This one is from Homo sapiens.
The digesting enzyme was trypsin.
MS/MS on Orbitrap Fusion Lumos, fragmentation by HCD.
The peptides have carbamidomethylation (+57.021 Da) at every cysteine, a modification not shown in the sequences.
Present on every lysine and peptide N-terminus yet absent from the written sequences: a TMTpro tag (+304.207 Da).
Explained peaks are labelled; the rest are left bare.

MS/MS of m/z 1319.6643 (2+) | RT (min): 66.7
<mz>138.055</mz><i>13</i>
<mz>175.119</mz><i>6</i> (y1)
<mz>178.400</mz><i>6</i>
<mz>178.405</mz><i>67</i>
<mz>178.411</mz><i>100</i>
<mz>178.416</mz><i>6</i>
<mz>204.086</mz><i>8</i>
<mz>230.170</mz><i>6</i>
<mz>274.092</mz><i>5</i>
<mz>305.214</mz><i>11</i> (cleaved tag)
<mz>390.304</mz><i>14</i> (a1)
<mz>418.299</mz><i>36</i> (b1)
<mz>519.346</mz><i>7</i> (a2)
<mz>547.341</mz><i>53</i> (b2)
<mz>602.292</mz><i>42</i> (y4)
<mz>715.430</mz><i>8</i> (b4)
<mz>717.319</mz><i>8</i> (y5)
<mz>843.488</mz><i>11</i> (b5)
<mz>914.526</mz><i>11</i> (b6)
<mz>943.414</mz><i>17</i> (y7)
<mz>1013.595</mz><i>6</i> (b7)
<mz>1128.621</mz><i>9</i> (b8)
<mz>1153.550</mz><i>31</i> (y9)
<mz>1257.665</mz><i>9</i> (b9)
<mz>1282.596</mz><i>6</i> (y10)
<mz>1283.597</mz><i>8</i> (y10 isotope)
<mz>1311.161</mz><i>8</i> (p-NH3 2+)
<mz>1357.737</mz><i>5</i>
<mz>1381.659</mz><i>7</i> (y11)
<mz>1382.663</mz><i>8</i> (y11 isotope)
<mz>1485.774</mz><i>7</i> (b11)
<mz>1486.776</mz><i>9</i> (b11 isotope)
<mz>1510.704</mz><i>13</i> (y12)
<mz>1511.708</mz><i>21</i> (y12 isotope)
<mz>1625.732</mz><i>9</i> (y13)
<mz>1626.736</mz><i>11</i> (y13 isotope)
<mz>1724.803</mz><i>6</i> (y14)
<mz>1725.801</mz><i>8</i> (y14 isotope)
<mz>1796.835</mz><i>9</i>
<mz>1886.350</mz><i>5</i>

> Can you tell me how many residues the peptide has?
A total of 20 residues.

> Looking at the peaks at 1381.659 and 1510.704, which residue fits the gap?
The gap comes to 129.045. The residue that fits is glutamate (E), residue mass 129.043.

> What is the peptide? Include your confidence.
{"IEPAQAVDEVEPLPEDYYTR": "99%"}

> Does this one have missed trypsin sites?
None.

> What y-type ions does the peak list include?
y1, y4, y5, y7, y9, y10, y11, y12, y13 and y14.

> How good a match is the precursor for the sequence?
A theoretical m/z of 1319.6640 puts the error at +0.2 ppm.

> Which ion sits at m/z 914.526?
Assignment for m/z 914.526: b6, i.e. the first 6 residues (IEPAQA), charge 1+.